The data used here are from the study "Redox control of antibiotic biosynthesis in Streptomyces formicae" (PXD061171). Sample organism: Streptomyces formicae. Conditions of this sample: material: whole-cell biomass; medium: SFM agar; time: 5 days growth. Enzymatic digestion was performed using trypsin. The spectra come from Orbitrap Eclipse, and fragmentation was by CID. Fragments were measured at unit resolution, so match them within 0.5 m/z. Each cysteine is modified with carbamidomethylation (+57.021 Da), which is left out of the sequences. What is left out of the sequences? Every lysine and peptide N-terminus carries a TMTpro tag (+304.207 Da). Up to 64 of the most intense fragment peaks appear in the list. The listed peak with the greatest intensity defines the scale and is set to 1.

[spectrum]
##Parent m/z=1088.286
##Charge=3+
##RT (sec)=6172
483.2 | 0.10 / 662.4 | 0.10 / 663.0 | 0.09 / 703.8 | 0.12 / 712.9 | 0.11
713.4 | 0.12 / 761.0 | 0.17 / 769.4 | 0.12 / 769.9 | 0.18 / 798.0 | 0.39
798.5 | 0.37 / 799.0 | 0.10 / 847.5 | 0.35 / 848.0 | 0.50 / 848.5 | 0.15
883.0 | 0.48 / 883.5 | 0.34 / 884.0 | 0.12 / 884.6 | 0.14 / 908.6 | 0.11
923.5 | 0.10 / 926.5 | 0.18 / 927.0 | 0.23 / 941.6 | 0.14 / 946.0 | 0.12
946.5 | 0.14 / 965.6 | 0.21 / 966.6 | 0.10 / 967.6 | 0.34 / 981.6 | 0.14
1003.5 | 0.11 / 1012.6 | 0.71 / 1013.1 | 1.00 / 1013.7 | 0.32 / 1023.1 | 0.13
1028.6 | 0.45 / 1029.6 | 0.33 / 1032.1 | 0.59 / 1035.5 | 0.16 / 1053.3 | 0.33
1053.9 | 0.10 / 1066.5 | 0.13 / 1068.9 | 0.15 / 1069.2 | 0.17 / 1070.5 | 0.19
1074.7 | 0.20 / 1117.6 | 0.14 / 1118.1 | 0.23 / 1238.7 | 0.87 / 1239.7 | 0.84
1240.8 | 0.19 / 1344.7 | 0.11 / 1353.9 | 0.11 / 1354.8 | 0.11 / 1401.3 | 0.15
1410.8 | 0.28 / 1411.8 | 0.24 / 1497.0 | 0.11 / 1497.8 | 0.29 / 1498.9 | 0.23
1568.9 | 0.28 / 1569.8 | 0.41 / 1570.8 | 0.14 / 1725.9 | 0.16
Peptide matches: {"IKDN[+0.9840]PFTLGVASGDPLPGSVLLWTR": 0.90}
Chemical formula: C138[13C]14H242N32[15N]4O42
Theoretical neutral mass: 3261.8258 Da
Fragment annotation: b3++ = 483.2, b6++ = 663.0, b7++ = 713.4, b8++ = 769.9, b9++ = 798.5, b10++ = 848.0, b11++ = 883.5, b12++ = 927.0, b3 = 965.6, b3 13C = 966.6, b14++ = 1013.1, y9 = 1028.6, y9 13C = 1029.6, b16++ = 1118.1, y11 = 1238.7, y11 13C = 1239.7, b21++ = 1344.7, y12 = 1353.9, y12 13C = 1354.8, b22++ = 1401.3, y13 = 1410.8, y13 13C = 1411.8, y14 = 1497.8, y14 13C = 1498.9, y15 = 1568.9